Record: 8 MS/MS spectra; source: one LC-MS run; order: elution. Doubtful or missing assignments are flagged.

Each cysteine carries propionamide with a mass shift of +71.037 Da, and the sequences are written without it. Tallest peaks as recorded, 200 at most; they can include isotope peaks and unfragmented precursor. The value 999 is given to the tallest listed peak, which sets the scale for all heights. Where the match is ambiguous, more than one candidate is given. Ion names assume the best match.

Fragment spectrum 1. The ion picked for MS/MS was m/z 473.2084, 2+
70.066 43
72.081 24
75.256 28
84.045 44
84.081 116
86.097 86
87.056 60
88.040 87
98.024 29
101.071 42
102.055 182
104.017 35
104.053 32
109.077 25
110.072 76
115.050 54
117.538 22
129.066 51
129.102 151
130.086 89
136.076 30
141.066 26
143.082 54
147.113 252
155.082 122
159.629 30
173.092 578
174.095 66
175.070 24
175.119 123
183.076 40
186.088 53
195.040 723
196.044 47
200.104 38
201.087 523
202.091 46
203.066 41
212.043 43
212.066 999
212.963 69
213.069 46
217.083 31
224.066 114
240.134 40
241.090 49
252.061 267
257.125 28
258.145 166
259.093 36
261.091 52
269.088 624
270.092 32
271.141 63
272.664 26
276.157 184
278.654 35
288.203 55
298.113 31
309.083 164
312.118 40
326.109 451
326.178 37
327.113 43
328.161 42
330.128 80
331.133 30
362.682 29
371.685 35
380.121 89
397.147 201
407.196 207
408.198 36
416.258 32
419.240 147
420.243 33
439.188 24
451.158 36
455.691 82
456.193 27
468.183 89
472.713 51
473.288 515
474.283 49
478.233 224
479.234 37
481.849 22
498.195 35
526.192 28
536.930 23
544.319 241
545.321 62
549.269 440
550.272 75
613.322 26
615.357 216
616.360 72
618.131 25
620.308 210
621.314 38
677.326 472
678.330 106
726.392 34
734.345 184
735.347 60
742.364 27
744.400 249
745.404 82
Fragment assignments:
mz,ion
147.113,y1 +K
276.157,y2 +E
407.196,y3 +M
478.233,y4 +A
549.269,y5 +A
620.308,y6 +A
677.326,y7 +G
734.345,y8 +G
212.066,b2 +NN[Ammonia-loss]
269.088,b3 +G
326.109,b4 +G
397.147,b5 +A
468.183,b6 +A
129.102,y1-H2O
130.086,y1-NH3
258.145,y2-H2O
195.040,b2-NH3
252.061,b3-NH3
309.083,b4-NH3
380.121,b5-NH3
451.158,b6-NH3
87.056,a1
241.090,a3
298.113,a4
101.071,int(GA-CO)
115.050,int(GG)
129.066,int(GA)
143.082,int(AA)
186.088,int(GGA)
200.104,int(GAA)
257.125,int(GGAA)
261.091,int(ME)
271.141,int(GAAA)
84.045,imm(E-H2O)
84.081,imm(K-NH3)
102.055,imm(E)
104.053,imm(M)
196.044,b2-NH3 M+1
213.069,b2 M+1
270.092,b3 M+1
327.113,b4 M+1
408.198,y3 M+1
479.234,y4 M+1
550.272,y5 M+1
621.314,y6 M+1
678.330,y7 M+1
735.347,y8 M+1
Plausible peptides:
1. NN[Ammonia-loss]GGAAAMEK 45%
2. N[Ammonia-loss]NGGAAAMEK 30%
The doubt is over which residue is modified.

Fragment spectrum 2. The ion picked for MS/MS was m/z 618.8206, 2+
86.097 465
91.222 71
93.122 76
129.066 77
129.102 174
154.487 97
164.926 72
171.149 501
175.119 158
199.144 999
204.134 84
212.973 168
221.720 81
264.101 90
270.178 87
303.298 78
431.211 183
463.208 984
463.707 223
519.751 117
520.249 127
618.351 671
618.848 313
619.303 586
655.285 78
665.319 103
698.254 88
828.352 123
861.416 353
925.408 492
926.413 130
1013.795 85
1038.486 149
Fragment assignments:
mz,ion
175.119,y1 +R
665.319,y5
828.352,y6 +M[Dioxidation]
925.408,y7 +P
463.208,y7^2
1038.486,y8 +L
519.751,y8^2
199.144,b2 +VV
861.416,y7-CH4SO
431.211,y7-CH4SO^2
171.149,a2
86.097,imm(L/I)
463.707,y7^2 M+1
520.249,y8^2 M+1
926.413,y7 M+1
Plausible peptides:
1. VVLPM[Dioxidation]EM[Oxidation]TIR 90%

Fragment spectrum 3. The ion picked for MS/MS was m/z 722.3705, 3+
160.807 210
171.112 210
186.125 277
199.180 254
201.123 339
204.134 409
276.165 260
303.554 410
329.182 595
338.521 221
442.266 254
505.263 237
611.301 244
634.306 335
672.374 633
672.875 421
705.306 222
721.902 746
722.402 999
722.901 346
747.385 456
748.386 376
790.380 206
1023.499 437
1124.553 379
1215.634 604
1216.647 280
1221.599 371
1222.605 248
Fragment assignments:
mz,ion
204.134,y2 +GK
505.263,y5 +DSV
634.306,y6 +E
747.385,y7 +L
1023.499,y9 +FE
1124.553,y10 +T
1221.599,y11 +P
611.301,y11^2
201.123,b2 +IS
329.182,b3 +Q
442.266,b4 +L
186.125,y2-H2O
748.386,y7 M+1
1222.605,y11 M+1
Plausible peptides:
1. ISQLLNTSSPTFELEDSVGK 99%

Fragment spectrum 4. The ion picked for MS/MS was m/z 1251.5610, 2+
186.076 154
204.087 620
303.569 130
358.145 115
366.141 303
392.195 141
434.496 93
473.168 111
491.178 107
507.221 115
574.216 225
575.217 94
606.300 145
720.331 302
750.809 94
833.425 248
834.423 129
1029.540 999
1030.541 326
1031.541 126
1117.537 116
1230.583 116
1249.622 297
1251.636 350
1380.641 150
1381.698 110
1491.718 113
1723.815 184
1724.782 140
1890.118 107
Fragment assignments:
mz,ion
392.195,y3 +NMK
507.221,y4 +D
606.300,y5 +V
720.331,y6 +N
833.425,y7 +L
1029.540,y9 +PV
1249.622,y11 +GY
1380.641,y12 +M
1723.815,y15 +TNQ
491.178,b4
1491.718,y13-NH3
358.145,b3-H2O
473.168,b4-H2O
574.216,b5-H2O
575.217,b5-H2O M+1
834.423,y7 M+1
1030.541,y9 M+1
1031.541,y9 M+2
Plausible peptides:
1. EVM[Oxidation]DTWTNQMGYPVLNVDNMK isolated at M+1 98%

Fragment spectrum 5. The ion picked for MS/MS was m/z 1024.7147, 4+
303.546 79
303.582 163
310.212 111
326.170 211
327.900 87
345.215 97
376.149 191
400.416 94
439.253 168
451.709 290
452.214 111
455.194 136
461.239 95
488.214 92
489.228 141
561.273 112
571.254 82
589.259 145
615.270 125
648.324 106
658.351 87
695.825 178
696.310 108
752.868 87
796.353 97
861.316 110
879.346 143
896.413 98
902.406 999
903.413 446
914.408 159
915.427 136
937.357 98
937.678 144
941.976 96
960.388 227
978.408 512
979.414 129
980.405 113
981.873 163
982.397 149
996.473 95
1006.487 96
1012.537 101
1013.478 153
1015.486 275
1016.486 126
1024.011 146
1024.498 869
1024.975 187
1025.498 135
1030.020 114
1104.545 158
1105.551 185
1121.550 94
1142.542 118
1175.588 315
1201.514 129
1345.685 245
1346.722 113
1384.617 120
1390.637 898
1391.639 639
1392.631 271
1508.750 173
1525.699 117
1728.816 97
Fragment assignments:
mz,ion
345.215,y3 +PTK
902.406,y8
451.709,y8^2
1015.486,y9 +L
1390.637,y12 +PDY
695.825,y12^2
879.346,b8
978.408,b9 +V
915.427,y16-H2O^2
861.316,b8-H2O
914.408,b9-CH4SO
960.388,b9-H2O
310.212,int(LVP)
326.170,int(PVE)
376.149,int(PDY)
488.214,int(PFQD)
589.259,int(PFQDT)
452.214,y8^2 M+1
903.413,y8 M+1
979.414,b9 M+1
1016.486,y9 M+1
1391.639,y12 M+1
1392.631,y12 M+2
Plausible peptides:
1. SESGEEM[Oxidation]LVPFQDTPVEVEQNTELPDYLPEDESPTK isolated at M+1 45%
2. SESGEEM[Oxidation]LVPFQDTPVEVEQN[Deamidated]TELPDYLPEDESPTK 10%
Either deamidation, or the instrument picked a heavier isotope.

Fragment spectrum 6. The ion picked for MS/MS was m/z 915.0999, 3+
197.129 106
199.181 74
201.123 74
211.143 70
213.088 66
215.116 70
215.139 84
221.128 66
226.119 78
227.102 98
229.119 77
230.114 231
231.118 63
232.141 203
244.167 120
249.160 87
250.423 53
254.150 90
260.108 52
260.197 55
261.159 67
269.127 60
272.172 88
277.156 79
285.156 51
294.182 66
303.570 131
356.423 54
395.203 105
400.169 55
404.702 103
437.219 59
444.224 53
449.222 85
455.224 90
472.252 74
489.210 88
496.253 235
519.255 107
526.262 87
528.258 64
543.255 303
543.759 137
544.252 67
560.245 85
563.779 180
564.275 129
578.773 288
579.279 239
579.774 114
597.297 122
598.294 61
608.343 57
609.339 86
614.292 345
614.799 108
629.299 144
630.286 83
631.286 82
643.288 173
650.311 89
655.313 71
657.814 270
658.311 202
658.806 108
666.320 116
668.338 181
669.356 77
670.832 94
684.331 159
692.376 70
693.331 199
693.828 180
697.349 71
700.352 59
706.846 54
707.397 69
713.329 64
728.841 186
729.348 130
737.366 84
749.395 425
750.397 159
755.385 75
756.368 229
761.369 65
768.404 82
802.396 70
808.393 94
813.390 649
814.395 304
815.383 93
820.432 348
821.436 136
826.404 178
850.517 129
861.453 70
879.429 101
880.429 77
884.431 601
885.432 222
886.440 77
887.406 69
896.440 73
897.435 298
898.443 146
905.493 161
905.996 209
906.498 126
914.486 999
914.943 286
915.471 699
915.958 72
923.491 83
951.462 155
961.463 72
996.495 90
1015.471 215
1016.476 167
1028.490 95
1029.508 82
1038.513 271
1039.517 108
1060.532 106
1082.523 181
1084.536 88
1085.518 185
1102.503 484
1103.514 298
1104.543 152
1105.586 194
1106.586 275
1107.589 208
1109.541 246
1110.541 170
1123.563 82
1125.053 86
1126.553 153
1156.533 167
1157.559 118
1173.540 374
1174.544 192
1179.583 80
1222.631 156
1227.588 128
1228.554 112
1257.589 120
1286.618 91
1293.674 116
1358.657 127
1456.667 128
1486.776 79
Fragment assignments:
mz,ion
232.141,y2 +GR
395.203,y3 +Y
496.253,y4 +T
643.288,y5 +M[Oxidation]
756.368,y6 +L
813.390,y7 +G
884.431,y8 +A
1015.471,y9 +M
1102.503,y10 +S
1173.540,y11 +A
1286.618,y12 +L
230.114,b3 +SAA
684.331,b9
826.404,b11 +AA
897.435,b12 +A
1126.553,b15 +SAA
1257.589,b16 +M
215.116,y2-NH3
692.376,y6-CH4SO
749.395,y7-CH4SO
820.432,y8-CH4SO
1109.541,y11-CH4SO
1222.631,y12-CH4SO
666.320,b9-H2O
737.366,b10-H2O
808.393,b11-H2O
879.429,b12-H2O
226.119,int(APG)
260.108,int(AMG)
269.127,int(PGGG)
455.224,int(PGGGSV)
231.118,b3 M+1
750.397,y7-CH4SO M+1
814.395,y7 M+1
821.436,y8-CH4SO M+1
880.429,b12-H2O M+1
885.432,y8 M+1
886.440,y8 M+2
898.443,b12 M+1
1016.476,y9 M+1
1103.514,y10 M+1
1110.541,y11-CH4SO M+1
1174.544,y11 M+1
Plausible peptides:
1. SAAPGGGSVAAASAAMGAALASMAGLM[Oxidation]TYGR isolated at M+1 99%

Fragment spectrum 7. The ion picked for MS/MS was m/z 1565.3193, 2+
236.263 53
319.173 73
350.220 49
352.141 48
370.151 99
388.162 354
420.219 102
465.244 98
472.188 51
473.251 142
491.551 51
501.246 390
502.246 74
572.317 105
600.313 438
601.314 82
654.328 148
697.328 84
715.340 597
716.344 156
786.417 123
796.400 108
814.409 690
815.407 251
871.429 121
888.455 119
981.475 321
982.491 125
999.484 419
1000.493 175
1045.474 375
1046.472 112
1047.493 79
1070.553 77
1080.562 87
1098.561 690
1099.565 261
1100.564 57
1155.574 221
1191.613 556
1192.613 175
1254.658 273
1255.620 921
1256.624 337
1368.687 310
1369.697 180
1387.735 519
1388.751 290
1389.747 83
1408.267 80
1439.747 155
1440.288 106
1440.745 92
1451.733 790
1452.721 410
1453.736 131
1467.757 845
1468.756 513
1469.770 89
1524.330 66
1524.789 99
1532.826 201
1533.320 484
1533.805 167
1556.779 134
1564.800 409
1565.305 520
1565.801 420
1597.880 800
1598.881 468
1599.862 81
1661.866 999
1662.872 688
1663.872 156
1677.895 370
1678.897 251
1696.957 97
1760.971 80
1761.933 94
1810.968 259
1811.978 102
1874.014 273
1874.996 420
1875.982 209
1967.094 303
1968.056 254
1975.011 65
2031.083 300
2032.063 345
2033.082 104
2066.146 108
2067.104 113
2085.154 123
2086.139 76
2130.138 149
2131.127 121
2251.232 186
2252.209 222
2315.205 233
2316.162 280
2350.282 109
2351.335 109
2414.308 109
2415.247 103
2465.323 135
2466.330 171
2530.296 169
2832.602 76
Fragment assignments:
mz,ion
319.173,y3 +GSR
420.219,y4 +T
654.328,y6 +SF
1045.474,y9 +PM[Oxidation]F
1255.620,y11 +PL
1451.733,y13 +PV
1661.866,y15 +PI
1874.996,y17 +NV
2031.083,y19 +GV
2130.138,y20 +V
2315.205,y22 +GQ
2414.308,y23 +V
1439.747,y27^2
388.162,b3 +YSH
501.246,b4 +L
600.313,b5 +V
715.340,b6 +D
814.409,b7 +V
871.429,b8 +G
999.484,b9 +Q
1098.561,b10 +V
1155.574,b11 +G
1254.658,b12 +V
1368.687,b13 +N
1467.757,b14 +V
1677.895,b16 +PI
1874.014,b18 +PV
1191.613,y11-CH4SO
1387.735,y13-CH4SO
1597.880,y15-CH4SO
2251.232,y22-CH4SO
2350.282,y23-CH4SO
2465.323,y24-CH4SO
370.151,b3-H2O
697.328,b6-H2O
796.400,b7-H2O
981.475,b9-H2O
1080.562,b10-H2O
2066.146,b20-H2O
2067.104,b20-NH3
473.251,a4
572.317,a5
786.417,a7
350.220,int(HLV)
465.244,int(HLVD)
502.246,b4 M+1
601.314,b5 M+1
716.344,b6 M+1
815.407,b7 M+1
1000.493,b9 M+1
1046.472,y9 M+1
1099.565,b10 M+1
1100.564,b10 M+2
1192.613,y11-CH4SO M+1
1256.624,y11 M+1
1369.697,b13 M+1
1468.756,b14 M+1
1469.770,b14 M+2
1598.881,y15-CH4SO M+1
1662.872,y15 M+1
1663.872,y15 M+2
1678.897,b16 M+1
2131.127,y20 M+1
2466.330,y24-CH4SO M+1
Plausible peptides:
1. YSHLVDVGQVGVNVPIPVPLPM[Oxidation]FSFTGSR isolated at M+1 95%

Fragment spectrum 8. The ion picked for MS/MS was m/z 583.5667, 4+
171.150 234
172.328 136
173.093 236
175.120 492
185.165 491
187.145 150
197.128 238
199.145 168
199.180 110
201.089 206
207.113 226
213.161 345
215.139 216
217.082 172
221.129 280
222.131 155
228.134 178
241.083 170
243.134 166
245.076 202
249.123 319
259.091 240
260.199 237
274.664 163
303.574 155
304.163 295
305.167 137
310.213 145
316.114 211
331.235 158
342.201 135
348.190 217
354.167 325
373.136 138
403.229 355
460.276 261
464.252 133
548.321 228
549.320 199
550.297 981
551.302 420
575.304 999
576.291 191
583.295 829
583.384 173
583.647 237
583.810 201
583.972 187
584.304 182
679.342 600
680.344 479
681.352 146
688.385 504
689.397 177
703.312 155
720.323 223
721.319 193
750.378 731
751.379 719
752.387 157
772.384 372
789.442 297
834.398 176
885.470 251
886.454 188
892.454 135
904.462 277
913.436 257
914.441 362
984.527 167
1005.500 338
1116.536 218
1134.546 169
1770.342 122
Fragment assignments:
mz,ion
260.199,y2 +IK
331.235,y3 +A
460.276,y4 +E
575.304,y5 +D
688.385,y6 +L
789.442,y7 +T
904.462,y8 +D
1005.500,y9 +T
1134.546,y10 +E
259.091,b2 +EE
772.384,b7
885.470,b8 +L
984.527,b9 +V
886.454,y8-H2O
1116.536,y10-H2O
241.083,b2-H2O
354.167,b3-H2O
310.213,int(PVL)
316.114,int(DEA)
342.201,int(VLE)
Plausible peptides:
1. EEIFGPVLVVLETDTLDEAIK isolated at M+1 99%

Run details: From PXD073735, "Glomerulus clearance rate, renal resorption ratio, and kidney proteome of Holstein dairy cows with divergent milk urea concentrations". The sample was obtained from Bos taurus. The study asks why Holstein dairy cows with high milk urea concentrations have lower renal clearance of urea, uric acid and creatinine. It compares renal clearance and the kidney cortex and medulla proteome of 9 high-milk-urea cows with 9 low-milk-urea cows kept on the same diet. Kidney cortex and medulla powder was lysed, separated by SDS-PAGE, and each lane cut into 10 slices for in-gel trypsin digestion. Peptides were run on EASY-nLC 1200 C18 nanoLC with a Q Exactive HF Orbitrap; slice data merged per animal. Sample conditions: strain: German Holstein; material: kidney cortex and medulla; medium: total mixed ration, 15% crude protein. The proteins were cleaved with trypsin. Note that the instrument was Q Exactive HF.